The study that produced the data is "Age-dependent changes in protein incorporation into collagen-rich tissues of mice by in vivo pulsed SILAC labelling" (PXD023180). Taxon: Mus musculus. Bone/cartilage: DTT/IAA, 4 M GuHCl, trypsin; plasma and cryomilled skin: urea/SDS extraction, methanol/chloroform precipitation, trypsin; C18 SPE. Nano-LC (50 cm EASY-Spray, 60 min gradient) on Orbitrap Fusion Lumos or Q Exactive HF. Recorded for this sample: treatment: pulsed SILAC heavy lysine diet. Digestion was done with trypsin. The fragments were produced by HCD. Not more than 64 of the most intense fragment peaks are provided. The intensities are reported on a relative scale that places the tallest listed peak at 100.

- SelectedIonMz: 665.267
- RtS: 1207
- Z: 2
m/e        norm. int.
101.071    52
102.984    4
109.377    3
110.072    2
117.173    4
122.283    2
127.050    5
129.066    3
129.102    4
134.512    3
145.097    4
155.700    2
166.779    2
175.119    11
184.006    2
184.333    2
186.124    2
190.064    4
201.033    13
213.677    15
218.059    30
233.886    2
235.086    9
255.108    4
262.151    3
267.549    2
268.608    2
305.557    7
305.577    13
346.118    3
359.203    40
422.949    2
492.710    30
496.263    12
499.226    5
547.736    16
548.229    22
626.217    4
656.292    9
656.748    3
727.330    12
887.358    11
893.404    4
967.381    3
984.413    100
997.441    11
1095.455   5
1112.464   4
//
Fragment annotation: 101.071 immonium Q | 110.072 immonium H | 175.119 y1 | 190.064 a2 | 218.059 b2 | 262.151 y2 | 346.118 b3 | 359.203 y3 | 492.710 y8^2+ | 496.263 y4 | 547.736 y9-H2O^2+ | 548.229 y9-NH3^2+ | 626.217 int PC[Carbamidomethyl]AC[Carbamidomethyl]H | 656.292 y5 | 656.748 parent-NH3^2+ | 727.330 y6 | 887.358 y7 | 967.381 y8-NH3 | 984.413 y8 | 1095.455 y9-NH3 | 1112.464 y9
Best match: GC[Carbamidomethyl]QPC[Carbamidomethyl]AC[Carbamidomethyl]HPSR
Certainty: 0.99
Mods: carbamidomethylation on C2, carbamidomethylation on C5 and carbamidomethylation on C7; Molecular formula: C50H80N20O17S3; Intensity explained: 74%; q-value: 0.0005; Source protein: Laminin subunit beta-2 (Lamb2, Q61292)